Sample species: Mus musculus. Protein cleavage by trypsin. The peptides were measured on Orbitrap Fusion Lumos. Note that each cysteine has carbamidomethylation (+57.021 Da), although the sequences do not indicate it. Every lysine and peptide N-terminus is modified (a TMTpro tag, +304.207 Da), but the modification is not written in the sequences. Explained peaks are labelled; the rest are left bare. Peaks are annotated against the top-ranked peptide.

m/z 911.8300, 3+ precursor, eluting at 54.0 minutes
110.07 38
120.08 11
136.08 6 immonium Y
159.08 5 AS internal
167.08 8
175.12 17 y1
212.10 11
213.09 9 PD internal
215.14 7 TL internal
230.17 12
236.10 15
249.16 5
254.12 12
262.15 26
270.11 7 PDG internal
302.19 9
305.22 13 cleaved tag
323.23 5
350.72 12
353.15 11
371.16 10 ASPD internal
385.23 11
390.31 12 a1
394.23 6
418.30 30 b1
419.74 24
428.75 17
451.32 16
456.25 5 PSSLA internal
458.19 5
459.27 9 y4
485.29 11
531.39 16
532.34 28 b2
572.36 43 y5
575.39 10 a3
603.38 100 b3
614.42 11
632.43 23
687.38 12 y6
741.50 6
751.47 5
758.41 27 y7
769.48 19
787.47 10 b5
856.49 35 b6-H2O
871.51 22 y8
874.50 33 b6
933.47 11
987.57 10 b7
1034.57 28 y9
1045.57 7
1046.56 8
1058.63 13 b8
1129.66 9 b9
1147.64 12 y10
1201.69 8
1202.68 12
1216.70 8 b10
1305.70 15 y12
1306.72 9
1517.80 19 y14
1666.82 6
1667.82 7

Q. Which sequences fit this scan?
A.
* LNAPSSLAASPDGTLYIADLGNIR (99%)

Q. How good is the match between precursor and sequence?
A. m/z (calc) = 911.8296; error = +0.4 ppm.